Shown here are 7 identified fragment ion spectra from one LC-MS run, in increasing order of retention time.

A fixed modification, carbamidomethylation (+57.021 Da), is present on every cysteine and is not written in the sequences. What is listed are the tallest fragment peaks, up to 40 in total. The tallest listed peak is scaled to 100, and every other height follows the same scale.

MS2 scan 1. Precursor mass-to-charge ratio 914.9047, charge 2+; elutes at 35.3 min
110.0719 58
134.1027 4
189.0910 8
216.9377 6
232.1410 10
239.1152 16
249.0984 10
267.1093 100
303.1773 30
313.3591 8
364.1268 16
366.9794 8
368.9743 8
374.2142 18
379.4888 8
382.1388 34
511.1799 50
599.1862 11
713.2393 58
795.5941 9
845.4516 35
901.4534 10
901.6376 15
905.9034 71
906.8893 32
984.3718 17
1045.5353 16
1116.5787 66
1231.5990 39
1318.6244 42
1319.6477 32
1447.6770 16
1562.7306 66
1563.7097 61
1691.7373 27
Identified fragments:
- y2, 232.1410
- y3, 303.1773
- y4, 374.2142
- y8, 845.4516
- y10, 1045.5353
- y11, 1116.5787
- y12, 1231.5990
- y13, 1318.6244
- y14, 1447.6770
- y16, 1691.7373
- b2, 267.1093
- b3, 382.1388
- b4, 511.1799
- b6, 713.2393
- b9, 984.3718
- b2-H2O, 249.0984
- b3-H2O, 364.1268
- a2, 239.1152
- precursor-H2O^2+, 905.9034
- imm. H, 110.0719
Candidate: HEDESDAEATQELAAGR (confidence 99%)
Molecular formula: C72H113N23O33
Precursor mass error: +4.2 ppm
Organism: Homo sapiens

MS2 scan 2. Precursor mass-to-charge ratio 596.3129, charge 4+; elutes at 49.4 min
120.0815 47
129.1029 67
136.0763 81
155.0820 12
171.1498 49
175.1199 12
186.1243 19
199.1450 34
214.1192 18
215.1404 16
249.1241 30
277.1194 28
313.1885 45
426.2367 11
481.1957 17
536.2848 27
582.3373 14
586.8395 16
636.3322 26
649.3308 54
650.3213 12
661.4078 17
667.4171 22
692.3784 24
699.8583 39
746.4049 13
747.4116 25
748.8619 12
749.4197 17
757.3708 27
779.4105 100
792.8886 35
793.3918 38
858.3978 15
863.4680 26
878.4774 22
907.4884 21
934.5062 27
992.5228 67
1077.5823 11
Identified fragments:
- y5, 661.4078
- y7, 863.4680
- y8, 934.5062
- y9^2+, 536.2848
- y11^2+, 649.3308
- y12^2+, 699.8583
- y13^2+, 757.3708
- y14^2+, 792.8886
- b7, 667.4171
- y13-NH3^2+, 748.8619
- int PGISA, 426.2367
- imm. Y, 136.0763
- y14^2+ isotope, 793.3918
Candidate: IKPGISAMADTPEHASDYLRPL (confidence 90%)
Molecular formula: C105H168N28O33S
Precursor mass error: +7.4 ppm
Organism: Homo sapiens

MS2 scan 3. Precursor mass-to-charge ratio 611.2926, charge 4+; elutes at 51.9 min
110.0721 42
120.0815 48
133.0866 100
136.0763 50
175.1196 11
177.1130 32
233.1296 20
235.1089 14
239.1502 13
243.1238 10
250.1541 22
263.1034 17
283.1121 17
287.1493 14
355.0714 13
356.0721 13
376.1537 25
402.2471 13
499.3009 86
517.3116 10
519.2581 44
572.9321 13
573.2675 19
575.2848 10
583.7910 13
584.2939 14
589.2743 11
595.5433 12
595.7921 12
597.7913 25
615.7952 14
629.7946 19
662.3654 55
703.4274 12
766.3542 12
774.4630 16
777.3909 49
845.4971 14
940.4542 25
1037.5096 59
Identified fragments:
- y1, 175.1196
- y3, 402.2471
- y4, 499.3009
- y4^2+, 250.1541
- y5, 662.3654
- y6, 777.3909
- y7, 940.4542
- y8, 1037.5096
- y8^2+, 519.2581
- b10^2+, 629.7946
- y9-H2O^2+, 583.7910
- a2, 283.1121
- int PYD, 376.1537
- imm. H, 110.0721
- imm. F, 120.0815
- imm. Y, 136.0763
- y9-H2O^2+ isotope, 584.2939
Candidate: M(+15.99)YQVLHEGFHFPYDYPNLR (confidence 90%)
Molecular formula: C115H156N28O30S
Precursor mass error: +6.1 ppm
Organism: Homo sapiens

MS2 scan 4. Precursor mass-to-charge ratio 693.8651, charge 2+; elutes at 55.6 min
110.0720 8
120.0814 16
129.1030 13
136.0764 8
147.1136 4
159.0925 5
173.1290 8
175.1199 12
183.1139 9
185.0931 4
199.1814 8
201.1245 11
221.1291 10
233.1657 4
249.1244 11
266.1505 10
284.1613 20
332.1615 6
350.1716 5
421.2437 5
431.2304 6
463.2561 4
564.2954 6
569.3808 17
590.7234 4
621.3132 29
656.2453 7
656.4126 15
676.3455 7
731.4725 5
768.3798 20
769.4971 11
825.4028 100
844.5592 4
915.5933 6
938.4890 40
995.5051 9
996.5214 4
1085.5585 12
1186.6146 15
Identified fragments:
- y1, 175.1199
- y5, 564.2954
- y6, 621.3132
- y7, 768.3798
- y8, 825.4028
- y9, 938.4890
- y10, 1085.5585
- y11, 1186.6146
- b2, 201.1245
- b2-H2O, 183.1139
- b3-H2O, 284.1613
- b4-H2O, 431.2304
- a2, 173.1290
- int TF-CO, 221.1291
- int TF, 249.1244
- int TTF-H2O, 332.1615
- int TTF, 350.1716
- int TTFL, 463.2561
- imm. F, 120.0814
Candidate: VTTFLGFGGNFAR (confidence 99%)
Molecular formula: C65H95N17O17
Precursor mass error: +4.7 ppm
Organism: Homo sapiens

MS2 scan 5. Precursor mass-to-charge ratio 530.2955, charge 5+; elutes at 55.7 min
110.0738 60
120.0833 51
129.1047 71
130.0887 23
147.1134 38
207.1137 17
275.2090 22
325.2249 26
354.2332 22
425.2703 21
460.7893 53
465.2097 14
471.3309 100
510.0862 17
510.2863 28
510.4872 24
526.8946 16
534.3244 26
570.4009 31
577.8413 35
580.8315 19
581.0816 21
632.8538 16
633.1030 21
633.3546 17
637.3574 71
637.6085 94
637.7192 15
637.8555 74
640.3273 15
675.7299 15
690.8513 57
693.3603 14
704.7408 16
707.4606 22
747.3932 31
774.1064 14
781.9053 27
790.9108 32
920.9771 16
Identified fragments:
- y1, 147.1134
- y2, 275.2090
- y4, 471.3309
- y5, 570.4009
- y6, 707.4606
- y6^2+, 354.2332
- y8^2+, 425.2703
- y9^2+, 460.7893
- y10^2+, 534.3244
- y11^2+, 577.8413
- y18^3+, 675.7299
- y19^3+, 704.7408
- y21^3+, 774.1064
- y23^5+, 510.0862
- b4, 465.2097
- b12^2+, 690.8513
- b13^2+, 747.3932
- b14^2+, 790.9108
- b19^3+, 693.3603
- y1-NH3, 130.0887
- b14-H2O^2+, 781.9053
- precursor-NH3^5+, 526.8946
- int PVK, 325.2249
- imm. H, 110.0738
- imm. F, 120.0833
- y23^5+ isotope, 510.2863
- y23^5+ 2nd isotope, 510.4872
Candidate: TPEHASDYLRPLLSFAAAHVPVKK (confidence 99%)
Molecular formula: C122H191N33O33
Precursor mass error: +4.9 ppm
Organism: Homo sapiens

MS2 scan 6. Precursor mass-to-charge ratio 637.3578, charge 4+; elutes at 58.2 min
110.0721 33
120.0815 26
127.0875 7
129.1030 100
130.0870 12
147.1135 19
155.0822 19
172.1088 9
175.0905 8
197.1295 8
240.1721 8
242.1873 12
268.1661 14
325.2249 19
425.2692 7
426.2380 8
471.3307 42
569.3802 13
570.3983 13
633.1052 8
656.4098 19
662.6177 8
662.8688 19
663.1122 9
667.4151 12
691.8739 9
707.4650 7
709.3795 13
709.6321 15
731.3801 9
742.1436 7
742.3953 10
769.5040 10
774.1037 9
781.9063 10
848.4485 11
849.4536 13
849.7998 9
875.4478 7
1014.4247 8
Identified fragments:
- y1, 147.1135
- y4, 471.3307
- y5, 570.3983
- y6, 707.4650
- y8^2+, 425.2692
- y21^3+, 774.1037
- y1-H2O, 129.1030
- y1-NH3, 130.0870
- b13-H2O^2+, 731.3801
- int PVK, 325.2249
- imm. H, 110.0721
- imm. F, 120.0815
Candidate: PEHASDYLRPLLSFAAAHVPVKK (confidence 90%)
Molecular formula: C118H184N32O31
Precursor mass error: +8.5 ppm
Organism: Homo sapiens

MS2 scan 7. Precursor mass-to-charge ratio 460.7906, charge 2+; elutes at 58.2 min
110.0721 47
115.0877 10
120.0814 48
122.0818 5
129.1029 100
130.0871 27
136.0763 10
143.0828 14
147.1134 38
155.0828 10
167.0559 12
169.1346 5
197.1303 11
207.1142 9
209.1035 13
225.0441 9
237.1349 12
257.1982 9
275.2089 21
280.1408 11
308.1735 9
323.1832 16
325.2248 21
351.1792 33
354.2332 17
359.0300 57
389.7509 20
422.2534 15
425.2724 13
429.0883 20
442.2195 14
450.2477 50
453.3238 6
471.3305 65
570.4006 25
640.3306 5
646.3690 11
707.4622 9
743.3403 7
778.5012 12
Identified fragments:
- y1, 147.1134
- y2, 275.2089
- y4, 471.3305
- y5, 570.4006
- y6, 707.4622
- y6^2+, 354.2332
- y7, 778.5012
- y7^2+, 389.7509
- y8^2+, 425.2724
- b2, 143.0828
- b4, 351.1792
- b5, 450.2477
- b7, 646.3690
- y1-H2O, 129.1029
- y1-NH3, 130.0871
- y2-H2O, 257.1982
- y4-H2O, 453.3238
- a2, 115.0877
- a4, 323.1832
- a5, 422.2534
- int VP-CO, 169.1346
- int VP, 197.1303
- int AH, 209.1035
- int HV, 237.1349
- int AAH, 280.1408
- int AHV, 308.1735
- int PVK, 325.2248
- imm. H, 110.0721
Candidate: AAAHVPVKK (confidence 99%)
Molecular formula: C42H73N13O10
Precursor mass error: +6.8 ppm
Organism: Homo sapiens

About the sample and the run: Species of origin: Homo sapiens. Fragmentation | HCD.